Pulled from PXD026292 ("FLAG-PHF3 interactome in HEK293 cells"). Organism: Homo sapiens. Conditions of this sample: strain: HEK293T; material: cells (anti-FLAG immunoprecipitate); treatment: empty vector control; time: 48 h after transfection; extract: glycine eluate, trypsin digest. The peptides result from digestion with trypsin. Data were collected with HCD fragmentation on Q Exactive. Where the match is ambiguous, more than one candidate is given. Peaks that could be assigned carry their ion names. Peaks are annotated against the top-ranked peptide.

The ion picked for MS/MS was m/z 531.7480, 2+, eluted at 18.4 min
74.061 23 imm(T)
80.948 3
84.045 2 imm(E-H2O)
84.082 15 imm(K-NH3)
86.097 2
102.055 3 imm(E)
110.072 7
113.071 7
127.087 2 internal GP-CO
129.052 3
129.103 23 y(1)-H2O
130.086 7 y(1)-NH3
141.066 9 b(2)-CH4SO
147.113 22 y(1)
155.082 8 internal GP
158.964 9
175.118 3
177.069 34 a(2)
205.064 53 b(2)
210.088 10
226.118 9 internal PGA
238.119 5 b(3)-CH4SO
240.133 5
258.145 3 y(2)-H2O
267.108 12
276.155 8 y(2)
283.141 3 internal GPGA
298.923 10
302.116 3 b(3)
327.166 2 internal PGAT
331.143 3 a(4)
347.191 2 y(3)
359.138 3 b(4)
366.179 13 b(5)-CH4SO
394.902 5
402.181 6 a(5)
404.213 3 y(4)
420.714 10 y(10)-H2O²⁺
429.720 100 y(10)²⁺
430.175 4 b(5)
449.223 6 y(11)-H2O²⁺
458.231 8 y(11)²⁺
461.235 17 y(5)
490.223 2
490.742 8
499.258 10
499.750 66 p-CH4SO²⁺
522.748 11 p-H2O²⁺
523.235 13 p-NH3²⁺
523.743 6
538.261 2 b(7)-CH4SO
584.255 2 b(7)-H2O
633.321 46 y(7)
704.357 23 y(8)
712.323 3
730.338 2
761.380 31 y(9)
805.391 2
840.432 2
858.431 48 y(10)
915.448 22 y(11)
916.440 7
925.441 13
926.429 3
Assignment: M(+15.99)GPGATAGGAEK (0.99)
Chemical formula: C42H71N13O17S | Monoisotopic mass: 1061.4812 Da | Precursor error: +0.3 ppm | Matched intensity: 83% | Backbone bonds with an ion: 10 of 11 | Species: Homo sapiens | Measured neutral mass: 1061.481 Da